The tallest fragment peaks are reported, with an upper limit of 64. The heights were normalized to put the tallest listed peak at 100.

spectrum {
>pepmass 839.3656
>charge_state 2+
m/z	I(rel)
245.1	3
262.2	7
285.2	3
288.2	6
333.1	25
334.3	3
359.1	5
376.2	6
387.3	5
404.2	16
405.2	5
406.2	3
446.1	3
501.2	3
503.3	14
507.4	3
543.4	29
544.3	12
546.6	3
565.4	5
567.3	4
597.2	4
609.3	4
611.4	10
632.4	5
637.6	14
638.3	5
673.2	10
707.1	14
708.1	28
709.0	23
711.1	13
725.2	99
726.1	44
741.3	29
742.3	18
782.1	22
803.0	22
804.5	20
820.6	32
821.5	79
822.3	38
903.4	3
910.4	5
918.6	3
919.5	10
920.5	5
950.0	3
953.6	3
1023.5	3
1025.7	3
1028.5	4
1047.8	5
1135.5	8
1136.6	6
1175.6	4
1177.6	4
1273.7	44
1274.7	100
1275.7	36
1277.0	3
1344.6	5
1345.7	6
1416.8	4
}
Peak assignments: 446.1 = y_4, 503.3 = y_5, 632.4 = y_6, 804.5 = y_8, 919.5 = y_9, 1177.6 = y_11, 1274.7 = y_12, 1345.7 = y_13, 673.2 = y_13^2, 333.1 = b_3, 404.2 = b_4, 501.2 = b_5, 1175.6 = b_11, 387.3 = b_4-NH3, 741.3 = b_7-H2O, 1028.5 = b_10-H2O, 376.2 = a_4, 405.2 = b_4 M+1, 920.5 = y_9 M+1, 1275.7 = y_12 M+1
Proposed sequence: FNAAPEEN(+0.98)ATEGPSDK (0.95)
Elemental formula: C70H104N18O30 | Monoisotopic mass: 1676.7166 Da | Explained intensity: 32% | Bond coverage: 8 of 15 | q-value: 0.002

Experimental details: Organism: Saccharomyces cerevisiae. For digestion, trypsin was used. The instrument was Orbitrap Fusion. Fragments were measured at unit resolution, so match them within 0.5 m/z.